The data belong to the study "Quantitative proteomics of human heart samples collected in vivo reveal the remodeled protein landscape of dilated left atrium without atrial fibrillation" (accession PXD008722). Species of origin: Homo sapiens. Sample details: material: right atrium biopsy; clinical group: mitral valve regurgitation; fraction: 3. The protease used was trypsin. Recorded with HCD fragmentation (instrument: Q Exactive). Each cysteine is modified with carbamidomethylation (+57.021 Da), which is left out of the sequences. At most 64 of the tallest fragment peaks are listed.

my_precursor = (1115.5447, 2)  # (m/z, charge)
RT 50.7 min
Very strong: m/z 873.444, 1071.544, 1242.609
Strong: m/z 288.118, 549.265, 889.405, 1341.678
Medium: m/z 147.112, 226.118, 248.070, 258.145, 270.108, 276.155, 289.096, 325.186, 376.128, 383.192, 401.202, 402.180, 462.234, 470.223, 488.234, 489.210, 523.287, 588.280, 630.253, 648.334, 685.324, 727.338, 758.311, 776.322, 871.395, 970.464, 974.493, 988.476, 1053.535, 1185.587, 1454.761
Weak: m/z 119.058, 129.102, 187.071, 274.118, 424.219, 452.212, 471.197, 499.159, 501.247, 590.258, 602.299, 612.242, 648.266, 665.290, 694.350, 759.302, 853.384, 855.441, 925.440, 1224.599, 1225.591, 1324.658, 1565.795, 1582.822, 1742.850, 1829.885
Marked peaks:
mz,ion
129.102,y1-H2O
147.112,y1
187.071,b2
226.118,PQ internal
248.070,SC internal
258.145,y2-H2O
270.108,b3-H2O
274.118,SW internal
276.155,y2
288.118,b3
289.096,CQ internal
325.186,PQV internal
376.128,SCQ internal
383.192,b4-H2O
401.202,b4
402.180,CQI internal
424.219,PTPQ internal
462.234,y3
470.223,b5-H2O
488.234,b5
489.210,LSCQ internal
501.247,CQIV internal
523.287,PTPQV internal
549.265,y4
630.253,b6-H2O
648.266,b6
648.334,y5
727.338,PQVSWE internal
758.311,b7-H2O
759.302,b7-NH3
776.322,b7
855.441,y7-H2O
871.395,b8-H2O
873.444,y7
889.405,b8
970.464,b9-H2O
974.493,y8
988.476,b9
1053.535,y9-H2O
1071.544,y9
1185.587,y10
1224.599,y11-H2O
1225.591,y11-NH3
1242.609,y11
1324.658,y12-NH3
1341.678,y12
1454.761,y13
1565.795,y14-NH3
1582.822,y14
1742.850,y15
1829.885,y16
Likeliest peptide: DATLSCQIVGNPTPQVSWEK, very high, 99%
Molecular formula: C96H152N26O33S | Calculated mass: 2229.0736 Da | Precursor error: +0.6 ppm | Intensity explained: 93% | Backbone bonds with an ion: 17 of 19 | Organism: Homo sapiens | Observed mass: 2229.075 Da | Order not shown by the fragments: D1-A2, P14-Q15